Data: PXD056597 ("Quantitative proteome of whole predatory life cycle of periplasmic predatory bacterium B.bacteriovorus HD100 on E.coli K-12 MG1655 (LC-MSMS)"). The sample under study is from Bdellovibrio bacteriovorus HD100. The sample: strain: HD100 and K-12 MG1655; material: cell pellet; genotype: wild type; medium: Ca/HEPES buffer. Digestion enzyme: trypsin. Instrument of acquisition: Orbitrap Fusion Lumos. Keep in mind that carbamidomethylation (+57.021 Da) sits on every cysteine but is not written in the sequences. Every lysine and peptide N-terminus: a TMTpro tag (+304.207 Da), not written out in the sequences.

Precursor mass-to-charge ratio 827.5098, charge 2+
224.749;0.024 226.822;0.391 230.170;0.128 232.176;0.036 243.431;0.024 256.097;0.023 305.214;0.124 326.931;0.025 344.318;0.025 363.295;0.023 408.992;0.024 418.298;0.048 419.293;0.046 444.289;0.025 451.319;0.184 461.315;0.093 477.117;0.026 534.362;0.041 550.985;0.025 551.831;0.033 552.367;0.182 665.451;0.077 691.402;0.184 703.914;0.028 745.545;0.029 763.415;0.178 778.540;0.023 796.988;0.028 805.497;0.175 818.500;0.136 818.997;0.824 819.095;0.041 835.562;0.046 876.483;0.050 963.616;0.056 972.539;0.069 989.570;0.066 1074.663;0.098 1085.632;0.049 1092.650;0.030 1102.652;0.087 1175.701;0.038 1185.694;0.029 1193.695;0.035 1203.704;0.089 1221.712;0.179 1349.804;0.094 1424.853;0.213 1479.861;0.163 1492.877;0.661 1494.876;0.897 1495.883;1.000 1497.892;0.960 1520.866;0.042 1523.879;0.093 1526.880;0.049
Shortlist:
1. RTEQGLITK | 0.99
Modified residues: only the fixed ones
Formula: C60[13C]14H130N16[15N]4O21
Backbone bonds with an ion: 8 of 8
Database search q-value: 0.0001
Source protein: Putative outer membrane protein (yiaD, Q6MJK7)
Residues: 89-97
Observed mass: 1653.005 Da
Ion assignments: precursor-NH3 2+ 818.997 | y1 451.319 | b3 691.402 | y2 552.367 | precursor-H2O 2+ 818.500 | intact tag 305.214 | a7 1074.663 | b1 461.315 | b8 1203.704 | b7 1102.652 | y3 665.451 | b6-NH3 972.539 | b6 989.570 | y6 963.616 | b5 876.483 | b7-NH3 1085.632 | y5 835.562 | a2 534.362 | y8-H2O 1175.701 | y8 1193.695 | b7 2+ 551.831 | y7 1092.650 | b8-H2O 1185.694 | y4 778.540